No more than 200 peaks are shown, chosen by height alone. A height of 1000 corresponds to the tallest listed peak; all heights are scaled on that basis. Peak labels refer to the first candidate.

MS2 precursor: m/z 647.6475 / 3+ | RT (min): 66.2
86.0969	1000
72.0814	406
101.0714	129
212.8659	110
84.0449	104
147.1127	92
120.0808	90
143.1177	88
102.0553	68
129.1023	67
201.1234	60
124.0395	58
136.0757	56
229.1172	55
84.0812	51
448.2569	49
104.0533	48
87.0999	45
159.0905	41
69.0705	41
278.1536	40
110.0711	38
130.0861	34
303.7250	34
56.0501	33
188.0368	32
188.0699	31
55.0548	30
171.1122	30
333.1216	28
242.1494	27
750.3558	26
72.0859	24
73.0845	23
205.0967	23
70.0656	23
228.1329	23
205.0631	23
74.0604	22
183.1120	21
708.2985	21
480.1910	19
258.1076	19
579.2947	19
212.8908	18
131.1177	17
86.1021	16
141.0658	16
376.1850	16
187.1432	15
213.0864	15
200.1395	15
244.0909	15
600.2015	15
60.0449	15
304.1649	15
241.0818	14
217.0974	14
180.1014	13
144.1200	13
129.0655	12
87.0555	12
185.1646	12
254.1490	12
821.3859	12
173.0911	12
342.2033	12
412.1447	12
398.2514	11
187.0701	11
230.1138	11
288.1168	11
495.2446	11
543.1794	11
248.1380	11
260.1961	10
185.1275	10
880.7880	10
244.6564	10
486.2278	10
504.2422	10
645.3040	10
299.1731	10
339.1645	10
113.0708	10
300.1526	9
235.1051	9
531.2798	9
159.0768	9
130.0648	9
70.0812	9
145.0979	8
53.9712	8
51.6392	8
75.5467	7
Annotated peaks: 147.1127 = y1 +K; 74.0604 = y1²⁺; 278.1536 = y2 +M; 448.2569 = y4 +GL; 579.2947 = y5 +M; 750.3558 = y7 +GN; 504.2422 = y9²⁺ +QE; 205.0631 = b2 +GM[Oxidation]; 333.1216 = b3 +Q; 480.1910 = b4 +F; 708.2985 = b6 +LD; 821.3859 = b7 +L; 129.1023 = y1-H2O; 130.0861 = y1-NH3; 141.0658 = b2-CH4SO; 143.1177 = GL-CO internal; 159.0768 = EG-CO internal; 171.1122 = GL internal; 187.0701 = EG internal; 201.1234 = LD-CO internal; 229.1172 = LD internal; 230.1138 = QE-CO internal; 242.1494 = IQ internal; 258.1076 = QE internal; 342.2033 = LDL internal; 376.1850 = FLD internal; 84.0449 = imm. E-H2O; 84.0812 = imm. K-NH3; 86.0969 = imm. L/I; 87.0555 = imm. N; 101.0714 = imm. Q; 102.0553 = imm. E; 104.0533 = imm. M; 120.0808 = imm. F; 87.0999 = imm. L/I+i; 144.1200 = GL-CO internal+i
Candidate sequences:
#1 GM[Oxidation]QFLDLIQEGNMGLMK (99%)
Formula: C83H137N21O26S3 | Error: +0.0 ppm | Explained intensity: 61% | Bonds covered: 11 of 16 | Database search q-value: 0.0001 | Protein: RNA polymerase sigma factor SigA (sigA, A0A3F3GWJ7) | Precursor neutral mass: 1939.921 Da

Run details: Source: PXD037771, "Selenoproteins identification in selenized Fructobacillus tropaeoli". The sample analysed here came from Fructobacillus tropaeoli. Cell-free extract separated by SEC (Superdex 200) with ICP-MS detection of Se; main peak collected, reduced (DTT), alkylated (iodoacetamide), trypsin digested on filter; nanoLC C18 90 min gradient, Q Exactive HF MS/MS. Conditions of this sample: strain: CRL 2034; material: cell-free extract; medium: MRSf; time: 24 h growth; extract: size-exclusion chromatography selenium peak fraction, trypsin digest. Enzyme: trypsin. Peptides were fragmented with HCD and the spectra were recorded on Q Exactive HF.